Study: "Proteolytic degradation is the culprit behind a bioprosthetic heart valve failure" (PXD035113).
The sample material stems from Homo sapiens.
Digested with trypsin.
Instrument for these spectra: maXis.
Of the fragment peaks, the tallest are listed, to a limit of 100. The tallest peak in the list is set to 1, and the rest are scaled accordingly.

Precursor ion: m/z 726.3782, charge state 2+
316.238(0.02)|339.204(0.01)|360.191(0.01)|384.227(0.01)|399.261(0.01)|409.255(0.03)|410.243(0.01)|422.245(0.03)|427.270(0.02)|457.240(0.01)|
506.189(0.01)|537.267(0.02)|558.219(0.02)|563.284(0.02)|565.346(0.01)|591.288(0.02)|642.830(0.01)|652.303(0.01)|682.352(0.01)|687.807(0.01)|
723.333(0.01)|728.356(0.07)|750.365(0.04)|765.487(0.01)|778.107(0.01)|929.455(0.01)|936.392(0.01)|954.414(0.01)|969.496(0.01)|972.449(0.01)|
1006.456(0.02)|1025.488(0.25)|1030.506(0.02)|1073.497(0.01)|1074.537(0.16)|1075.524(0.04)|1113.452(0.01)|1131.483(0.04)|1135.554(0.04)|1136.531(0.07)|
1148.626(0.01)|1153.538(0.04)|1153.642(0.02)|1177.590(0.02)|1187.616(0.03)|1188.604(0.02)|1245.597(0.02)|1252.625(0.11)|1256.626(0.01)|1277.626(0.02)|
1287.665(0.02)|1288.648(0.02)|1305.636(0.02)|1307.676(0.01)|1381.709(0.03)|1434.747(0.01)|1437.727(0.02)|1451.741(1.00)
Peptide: AKVQPYLDDFQK - high
Elemental formula: C67H102N16O20 | Theoretical neutral mass: 1450.7456 Da | Matched intensity: 28% | Bonds covered: 8 of 11 | Protein: Apolipoprotein A-I (APOA1, P02647) | Residues: 119-130 | Protein's organism: Homo sapiens
Ions assigned: 409.26 b4-H2O, 410.24 b4-NH3, 422.25 y3, 427.27 b4, 506.19 internal-DDFQ, 537.27 y4, 652.30 y5, 682.35 y11-NH3^2, 1025.49 y8, 1030.51 b9, 1135.55 y9-H2O, 1136.53 y9-NH3, 1153.54 y9, 1177.59 b10, 1252.63 y10, 1305.64 b11